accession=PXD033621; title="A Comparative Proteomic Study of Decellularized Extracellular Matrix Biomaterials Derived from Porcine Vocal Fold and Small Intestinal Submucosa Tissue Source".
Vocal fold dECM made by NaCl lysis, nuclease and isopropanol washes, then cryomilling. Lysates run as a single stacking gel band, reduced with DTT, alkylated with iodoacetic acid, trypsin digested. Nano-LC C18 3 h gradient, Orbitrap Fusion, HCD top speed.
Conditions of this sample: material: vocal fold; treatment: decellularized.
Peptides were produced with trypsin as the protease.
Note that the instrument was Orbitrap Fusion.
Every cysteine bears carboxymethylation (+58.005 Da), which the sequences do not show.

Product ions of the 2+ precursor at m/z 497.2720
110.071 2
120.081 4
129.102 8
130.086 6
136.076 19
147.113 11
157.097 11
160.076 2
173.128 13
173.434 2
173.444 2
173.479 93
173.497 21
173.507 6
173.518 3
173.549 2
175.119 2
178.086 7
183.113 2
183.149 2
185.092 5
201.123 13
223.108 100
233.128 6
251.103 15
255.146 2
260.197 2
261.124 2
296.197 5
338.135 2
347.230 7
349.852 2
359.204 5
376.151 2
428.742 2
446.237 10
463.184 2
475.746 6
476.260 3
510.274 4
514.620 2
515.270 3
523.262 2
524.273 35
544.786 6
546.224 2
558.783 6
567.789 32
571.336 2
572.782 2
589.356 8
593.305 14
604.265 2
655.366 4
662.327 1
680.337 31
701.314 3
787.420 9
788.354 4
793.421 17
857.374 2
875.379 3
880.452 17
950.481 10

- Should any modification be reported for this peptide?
  None.

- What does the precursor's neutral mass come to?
  Taking the proton mass 1.00728 off the m/z and then multiplying by 2 gives 992.529 Da.

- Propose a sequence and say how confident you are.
  * ISLSFSSPR - secure, 99%

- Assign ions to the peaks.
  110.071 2 n/a
120.081 4 imm F
129.102 8 n/a
130.086 6 n/a
136.076 19 n/a
147.113 11 n/a
157.097 11 n/a
160.076 2 n/a
173.128 13 a2+
173.434 2 n/a
173.444 2 n/a
173.479 93 n/a
173.497 21 n/a
173.507 6 n/a
173.518 3 n/a
173.549 2 n/a
175.119 2 y1+
178.086 7 n/a
183.113 2 b2-H2O+
183.149 2 n/a
185.092 5 n/a
201.123 13 b2+
223.108 100 n/a
233.128 6 n/a
251.103 15 n/a
255.146 2 y2-NH3+
260.197 2 n/a
261.124 2 n/a
296.197 5 b3-H2O+
338.135 2 n/a
347.230 7 n/a
349.852 2 n/a
359.204 5 y3+
376.151 2 n/a
428.742 2 n/a
446.237 10 y4+
463.184 2 n/a
475.746 6 n/a
476.260 3 n/a
510.274 4 n/a
514.620 2 n/a
515.270 3 n/a
523.262 2 n/a
524.273 35 n/a
544.786 6 n/a
546.224 2 n/a
558.783 6 n/a
567.789 32 n/a
571.336 2 n/a
572.782 2 n/a
589.356 8 n/a
593.305 14 y5+
604.265 2 n/a
655.366 4 n/a
662.327 1 y6-H2O+
680.337 31 y6+
701.314 3 n/a
787.420 9 n/a
788.354 4 n/a
793.421 17 y7+
857.374 2 n/a
875.379 3 n/a
880.452 17 y8+
950.481 10 n/a

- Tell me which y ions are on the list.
  y1, y3, y4, y5, y6, y7 and y8.

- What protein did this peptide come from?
  IF rod domain-containing protein (A0A8D1QZ19), residues 43 to 51 (not unique: other genes encoding it, 15).